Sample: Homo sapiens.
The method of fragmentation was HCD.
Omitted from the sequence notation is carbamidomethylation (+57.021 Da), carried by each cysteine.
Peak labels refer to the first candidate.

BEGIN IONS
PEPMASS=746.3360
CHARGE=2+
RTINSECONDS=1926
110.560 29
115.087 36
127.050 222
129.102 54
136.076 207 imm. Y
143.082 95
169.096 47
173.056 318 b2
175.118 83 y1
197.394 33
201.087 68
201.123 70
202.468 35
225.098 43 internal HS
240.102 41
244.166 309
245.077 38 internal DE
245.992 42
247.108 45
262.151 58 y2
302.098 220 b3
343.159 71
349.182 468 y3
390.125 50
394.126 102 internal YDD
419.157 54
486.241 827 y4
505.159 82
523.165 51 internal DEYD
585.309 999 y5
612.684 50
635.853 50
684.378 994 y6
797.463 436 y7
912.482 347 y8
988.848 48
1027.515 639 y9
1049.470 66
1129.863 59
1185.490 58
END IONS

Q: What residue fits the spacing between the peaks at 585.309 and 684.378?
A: The match is valine (V): gap 99.069, residue mass 99.068.

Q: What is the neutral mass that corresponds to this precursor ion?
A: 1490.657 Da; that is (m/z − 1.00728) times 2.

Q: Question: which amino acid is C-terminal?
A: It is arginine (R).

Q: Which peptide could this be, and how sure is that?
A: {"GDEYDDIVVHSSR": "99%"}

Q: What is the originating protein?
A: NF-kappa-B inhibitor beta (NFKBIB, Q15653), residues 323 to 335.

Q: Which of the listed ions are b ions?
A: b2 and b3.

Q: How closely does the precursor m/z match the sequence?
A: The mass error is -4.2 ppm, as the calculated m/z is 746.3392.

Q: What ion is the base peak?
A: The signal at m/z 585.309 corresponds to y5, namely the last 5 residues (VHSSR), charge 1+.